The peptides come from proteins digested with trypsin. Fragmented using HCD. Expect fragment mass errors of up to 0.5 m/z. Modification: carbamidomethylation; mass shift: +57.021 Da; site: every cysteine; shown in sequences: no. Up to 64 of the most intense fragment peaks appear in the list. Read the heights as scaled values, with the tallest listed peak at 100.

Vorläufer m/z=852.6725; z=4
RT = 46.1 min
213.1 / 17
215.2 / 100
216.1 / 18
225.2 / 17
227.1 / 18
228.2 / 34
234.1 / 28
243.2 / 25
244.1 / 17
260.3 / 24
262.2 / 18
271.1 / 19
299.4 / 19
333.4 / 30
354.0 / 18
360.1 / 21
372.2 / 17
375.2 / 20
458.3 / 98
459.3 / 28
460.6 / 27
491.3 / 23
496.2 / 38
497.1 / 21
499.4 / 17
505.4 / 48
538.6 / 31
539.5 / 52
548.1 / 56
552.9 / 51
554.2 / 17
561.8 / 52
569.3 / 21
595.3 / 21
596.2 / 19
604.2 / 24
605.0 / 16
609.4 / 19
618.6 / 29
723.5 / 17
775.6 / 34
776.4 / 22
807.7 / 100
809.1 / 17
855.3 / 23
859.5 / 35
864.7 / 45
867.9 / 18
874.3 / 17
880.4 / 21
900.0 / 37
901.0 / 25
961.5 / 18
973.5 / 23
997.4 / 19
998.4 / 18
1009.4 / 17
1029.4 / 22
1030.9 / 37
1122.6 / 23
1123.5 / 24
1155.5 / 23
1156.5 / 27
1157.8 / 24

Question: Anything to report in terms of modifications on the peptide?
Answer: Yes. Modification(s): oxidation on M19.

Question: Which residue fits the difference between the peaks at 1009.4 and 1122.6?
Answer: The gap amounts to 113.2; the matching residue is leucine or isoleucine (L/I) at residue mass 113.1.

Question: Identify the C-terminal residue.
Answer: Lysine (K)

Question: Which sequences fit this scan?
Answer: EIEADKHDAIILNFANPDM[+15.9949]VGHSGMVEPTIK - 98%

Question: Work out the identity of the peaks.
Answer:
- a2, 215.2
- b2-H2O, 225.2
- b2 or y2-NH3, 243.2
- y2, 260.3
- b3, 372.2
- y4, 458.3
- y4 iso1, 459.3
- b9^2, 505.4
- y15^3, 538.6
- b10^2, 561.8
- b11^2, 618.6
- y15^2, 807.7
- y16^2 or b24^3, 864.7
- y8, 874.3
- y17^2, 900.0
- y9, 961.5
- y18^2, 973.5
- b9, 1009.4
- y19^2, 1030.9
- b10, 1122.6
- y11 or b21^2, 1155.5

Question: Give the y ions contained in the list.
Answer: y2, y4, y8, y9, y15, y17, y18 and y19.